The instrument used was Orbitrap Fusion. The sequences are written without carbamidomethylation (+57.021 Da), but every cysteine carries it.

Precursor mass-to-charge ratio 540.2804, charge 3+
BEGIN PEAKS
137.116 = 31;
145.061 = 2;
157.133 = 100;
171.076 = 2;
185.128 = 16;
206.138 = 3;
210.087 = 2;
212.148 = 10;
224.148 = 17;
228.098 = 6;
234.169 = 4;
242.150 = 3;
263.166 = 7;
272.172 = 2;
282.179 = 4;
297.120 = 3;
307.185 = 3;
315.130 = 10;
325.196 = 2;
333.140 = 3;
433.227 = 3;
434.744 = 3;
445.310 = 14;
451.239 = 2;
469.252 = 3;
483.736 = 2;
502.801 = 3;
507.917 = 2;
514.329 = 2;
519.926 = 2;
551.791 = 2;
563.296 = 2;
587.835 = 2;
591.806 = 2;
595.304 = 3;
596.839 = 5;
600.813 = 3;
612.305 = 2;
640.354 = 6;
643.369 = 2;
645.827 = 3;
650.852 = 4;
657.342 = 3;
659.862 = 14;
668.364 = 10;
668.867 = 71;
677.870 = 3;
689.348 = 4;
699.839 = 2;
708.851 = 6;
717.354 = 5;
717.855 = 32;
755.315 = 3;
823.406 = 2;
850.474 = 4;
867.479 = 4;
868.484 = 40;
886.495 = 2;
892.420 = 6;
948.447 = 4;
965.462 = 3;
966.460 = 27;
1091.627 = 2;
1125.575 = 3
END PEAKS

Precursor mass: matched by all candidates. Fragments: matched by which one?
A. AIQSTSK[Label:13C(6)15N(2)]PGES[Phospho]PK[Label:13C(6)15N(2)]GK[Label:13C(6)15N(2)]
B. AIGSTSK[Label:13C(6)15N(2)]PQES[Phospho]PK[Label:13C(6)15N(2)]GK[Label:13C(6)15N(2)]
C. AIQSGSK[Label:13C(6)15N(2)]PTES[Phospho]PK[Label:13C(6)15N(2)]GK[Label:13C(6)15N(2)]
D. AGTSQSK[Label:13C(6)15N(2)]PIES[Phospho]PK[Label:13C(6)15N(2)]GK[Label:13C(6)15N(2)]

Choice B (AIGSTSK[Label:13C(6)15N(2)]PQES[Phospho]PK[Label:13C(6)15N(2)]GK[Label:13C(6)15N(2)]). Number of matched b and y ions: 5 for A, 12 for B, 5 for C and 5 for D.

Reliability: 0.99
Ion assignments: 157.133 -> a2, 668.867 -> y13-H3PO4++, 868.484 -> y8-H3PO4, 717.855 -> y13++, 137.116 -> y1-H2O, 966.460 -> y8, 224.148 -> int SK[Label:13C(6)15N(2)], 185.128 -> b2, 445.310 -> y4, 212.148 -> y2, 640.354 -> y12-H3PO4++, 708.851 -> y13-H2O++, 596.839 -> y11-H3PO4++, 948.447 -> y8-H2O, 689.348 -> y12++, 234.169 -> int K[Label:13C(6)15N(2)]P, 242.150 -> b3, 333.140 -> int GSTS, 434.744 -> y8-H3PO4++, 307.185 -> int TSK[Label:13C(6)15N(2)]-H2O, 206.138 -> int SK[Label:13C(6)15N(2)]-H2O, 595.304 -> y10++, 502.801 -> y9-H3PO4++, 755.315 -> int PQES[Phospho]PK[Label:13C(6)15N(2)], 645.827 -> y11++, 643.369 -> y6-H3PO4, 145.061 -> int GS, 612.305 -> y5, 1091.627 -> y10-H3PO4, 514.329 -> y5-H3PO4, 483.736 -> y8++, 325.196 -> int TSK[Label:13C(6)15N(2)], 551.791 -> y9++